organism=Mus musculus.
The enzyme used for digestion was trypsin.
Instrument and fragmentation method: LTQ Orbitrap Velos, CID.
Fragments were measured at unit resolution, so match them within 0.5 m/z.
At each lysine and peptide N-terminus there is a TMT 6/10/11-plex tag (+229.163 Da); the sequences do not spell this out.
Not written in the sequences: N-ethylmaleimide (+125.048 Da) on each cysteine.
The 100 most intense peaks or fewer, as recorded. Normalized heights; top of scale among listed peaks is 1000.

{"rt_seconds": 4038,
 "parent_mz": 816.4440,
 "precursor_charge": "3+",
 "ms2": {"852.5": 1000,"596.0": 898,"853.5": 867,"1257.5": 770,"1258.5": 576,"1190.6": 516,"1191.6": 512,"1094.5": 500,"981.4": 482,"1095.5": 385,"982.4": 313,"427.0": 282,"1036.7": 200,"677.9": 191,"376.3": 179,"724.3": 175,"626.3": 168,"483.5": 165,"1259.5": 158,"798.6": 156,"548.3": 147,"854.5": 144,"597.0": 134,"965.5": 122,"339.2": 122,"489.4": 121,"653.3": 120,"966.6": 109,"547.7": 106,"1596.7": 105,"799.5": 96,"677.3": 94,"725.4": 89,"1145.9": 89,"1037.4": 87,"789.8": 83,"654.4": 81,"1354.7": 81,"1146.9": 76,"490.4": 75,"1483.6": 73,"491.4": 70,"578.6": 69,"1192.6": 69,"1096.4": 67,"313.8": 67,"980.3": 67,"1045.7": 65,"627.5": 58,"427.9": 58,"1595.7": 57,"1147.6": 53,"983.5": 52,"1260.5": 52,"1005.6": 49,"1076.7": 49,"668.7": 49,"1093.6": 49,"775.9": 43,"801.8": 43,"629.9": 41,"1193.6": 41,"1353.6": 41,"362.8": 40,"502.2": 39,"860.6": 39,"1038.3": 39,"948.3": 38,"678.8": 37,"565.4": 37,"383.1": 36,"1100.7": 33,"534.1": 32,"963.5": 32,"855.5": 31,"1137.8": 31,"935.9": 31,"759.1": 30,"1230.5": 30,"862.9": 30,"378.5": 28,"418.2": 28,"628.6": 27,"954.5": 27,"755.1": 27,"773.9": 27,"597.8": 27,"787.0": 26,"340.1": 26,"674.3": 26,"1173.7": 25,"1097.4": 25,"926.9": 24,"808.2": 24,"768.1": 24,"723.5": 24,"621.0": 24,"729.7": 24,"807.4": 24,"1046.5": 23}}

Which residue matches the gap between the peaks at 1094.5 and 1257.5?
Measured gap 163.0 versus residue mass 163.1: a match to tyrosine (Y).

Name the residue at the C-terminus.
Residue: lysine (K).

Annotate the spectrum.
376.3: y1 +K, 489.4: y2 +L, 626.3: y3 +H, 852.5: y5 +PE, 965.5: y6 +L, 1093.6: y7 +Q, 1190.6: y8 +P, 596.0: y8++, 677.3: y9++ +Y, 653.3: b3 +EYM, 724.3: b4 +A, 981.4: b6 +EQ, 1094.5: b7 +I, 1257.5: b8 +Y, 1354.7: b9 +P, 677.9: b9++, 1595.7: b11 +QL, 798.6: b11++, 427.0: y5++ or b5++, 547.7: b7++ or y7++, 1036.7: b15++ or y15-NH3++, 627.5: y3 iso1, 725.4: b4 iso1, 982.4: b6 iso1, 1095.5: b7 iso1, 1258.5: b8 iso1

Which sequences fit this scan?
EYMAEQIYPQLPEHLK
Confidence: high